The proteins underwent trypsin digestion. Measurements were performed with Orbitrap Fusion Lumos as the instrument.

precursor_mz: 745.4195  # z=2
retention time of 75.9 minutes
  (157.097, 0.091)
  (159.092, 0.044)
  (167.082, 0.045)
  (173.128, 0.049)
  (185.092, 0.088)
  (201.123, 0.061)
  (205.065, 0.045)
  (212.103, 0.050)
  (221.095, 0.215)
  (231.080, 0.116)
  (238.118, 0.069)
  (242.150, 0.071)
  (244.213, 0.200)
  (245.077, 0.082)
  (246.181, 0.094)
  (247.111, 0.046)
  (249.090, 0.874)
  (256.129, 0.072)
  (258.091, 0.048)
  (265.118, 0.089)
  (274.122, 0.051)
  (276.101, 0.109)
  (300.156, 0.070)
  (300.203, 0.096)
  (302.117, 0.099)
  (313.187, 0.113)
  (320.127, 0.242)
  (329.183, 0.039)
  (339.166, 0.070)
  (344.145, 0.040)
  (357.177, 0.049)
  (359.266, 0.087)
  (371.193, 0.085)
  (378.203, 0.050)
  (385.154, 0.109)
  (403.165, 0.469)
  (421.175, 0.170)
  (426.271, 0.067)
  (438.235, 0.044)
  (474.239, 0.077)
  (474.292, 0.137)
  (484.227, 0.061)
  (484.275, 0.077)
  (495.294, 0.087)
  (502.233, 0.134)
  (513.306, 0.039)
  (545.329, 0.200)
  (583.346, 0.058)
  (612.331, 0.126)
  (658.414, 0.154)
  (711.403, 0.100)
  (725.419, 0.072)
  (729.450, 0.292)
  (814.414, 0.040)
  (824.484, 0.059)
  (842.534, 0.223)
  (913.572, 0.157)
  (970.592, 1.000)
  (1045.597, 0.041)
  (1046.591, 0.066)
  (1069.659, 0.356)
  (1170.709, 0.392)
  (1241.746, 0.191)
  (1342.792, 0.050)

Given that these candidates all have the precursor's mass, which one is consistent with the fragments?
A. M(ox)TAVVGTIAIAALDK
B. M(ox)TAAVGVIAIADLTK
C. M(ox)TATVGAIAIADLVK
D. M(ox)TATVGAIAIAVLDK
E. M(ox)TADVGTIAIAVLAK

The answer is C.

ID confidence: 99%
What each peak is: {"internal VG": 157.097, "internal TV-CO": 173.128, "b2-CH4SO": 185.092, "internal TV": 201.123, "a2": 221.095, "b2-H2O": 231.080, "internal GAI": 242.150, "y2": 246.181, "b2": 249.090, "b3-CH4SO": 256.129, "internal IAD": 300.156, "b3-H2O": 302.117, "internal GAIA": 313.187, "b3": 320.127, "internal ATVG": 329.183, "b4-CH4SO": 357.177, "y3": 359.266, "internal AIAD": 371.193, "b4-H2O": 403.165, "b4": 421.175, "y4": 474.292, "b5-H2O": 502.233, "y5": 545.329, "y6": 658.414, "y7": 729.450, "b9-H2O": 814.414, "y8": 842.534, "y9": 913.572, "y10": 970.592, "y11": 1069.659, "y12": 1170.709, "y13": 1241.746, "y14": 1342.792}